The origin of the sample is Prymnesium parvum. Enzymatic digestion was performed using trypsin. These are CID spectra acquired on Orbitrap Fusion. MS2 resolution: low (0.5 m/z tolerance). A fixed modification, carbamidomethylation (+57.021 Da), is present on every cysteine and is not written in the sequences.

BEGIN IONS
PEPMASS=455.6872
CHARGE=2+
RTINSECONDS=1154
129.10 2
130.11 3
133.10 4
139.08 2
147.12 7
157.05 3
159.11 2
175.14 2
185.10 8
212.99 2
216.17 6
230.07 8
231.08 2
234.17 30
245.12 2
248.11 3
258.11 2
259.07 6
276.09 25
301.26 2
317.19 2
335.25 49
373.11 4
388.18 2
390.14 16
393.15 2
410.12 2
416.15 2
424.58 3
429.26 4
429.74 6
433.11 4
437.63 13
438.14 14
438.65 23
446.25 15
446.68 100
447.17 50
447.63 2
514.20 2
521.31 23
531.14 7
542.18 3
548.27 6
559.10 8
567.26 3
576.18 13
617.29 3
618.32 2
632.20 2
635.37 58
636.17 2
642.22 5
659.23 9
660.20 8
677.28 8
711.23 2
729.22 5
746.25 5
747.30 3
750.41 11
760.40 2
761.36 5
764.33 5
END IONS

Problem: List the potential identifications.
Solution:
1. CDNWTSK, secure, 99%

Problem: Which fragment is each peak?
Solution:
  446.68 prec-H2O++
  635.37 y5+
  335.25 y3+
  234.17 y2+
  276.09 b2+
  521.31 y4+
  390.14 b3+
  576.18 b4+
  750.41 y6+
  659.23 b5-H2O+
  677.28 b5+
  559.10 b4-NH3+
  147.12 y1+
  548.27 a4+
  216.17 y2-H2O+
  764.33 b6+
  746.25 b6-H2O+
  373.11 b3-NH3+
  133.10 a1+
  130.11 y1-NH3+
  248.11 a2+
  617.29 y5-H2O+
  317.19 y3-H2O+
  258.11 b2-H2O+
  159.11 Imm-W

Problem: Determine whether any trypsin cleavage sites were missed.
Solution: It has none.

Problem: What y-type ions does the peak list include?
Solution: y1, y2, y3, y4, y5 and y6.